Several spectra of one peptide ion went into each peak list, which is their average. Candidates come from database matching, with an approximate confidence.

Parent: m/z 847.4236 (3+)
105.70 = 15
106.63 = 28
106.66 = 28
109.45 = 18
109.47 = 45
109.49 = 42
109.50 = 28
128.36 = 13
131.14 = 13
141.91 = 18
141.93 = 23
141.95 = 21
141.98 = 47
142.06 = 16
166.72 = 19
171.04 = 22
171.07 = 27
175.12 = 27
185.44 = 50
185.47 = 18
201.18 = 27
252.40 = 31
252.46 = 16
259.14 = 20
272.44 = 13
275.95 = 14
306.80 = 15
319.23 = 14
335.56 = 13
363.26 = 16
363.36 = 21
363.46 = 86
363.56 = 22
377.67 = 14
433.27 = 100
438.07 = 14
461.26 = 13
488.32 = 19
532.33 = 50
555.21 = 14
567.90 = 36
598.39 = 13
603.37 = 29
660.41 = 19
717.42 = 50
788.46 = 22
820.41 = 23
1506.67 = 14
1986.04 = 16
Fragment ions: y1 at 175.12 | y4 at 488.32 | y6 at 660.41 | y7 at 820.41 | y8^2 at 461.26 | b1 at 433.27 | b2 at 532.33 | b3 at 603.37 | b4 at 717.42 | b5 at 788.46 | y2-17 at 259.14
Peptide matches:
#1 [+304.2054]-QVANATN[+0.9840]DVAGDGTTC[+57.0215]ATVLTR	strong
Calculated monoisotopic mass: 2539.2491 Da; Stretches of unproven order: T6-T14, A17-T18, V19-T21

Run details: Source organism: Arabidopsis thaliana. Fragment ions were generated by HCD.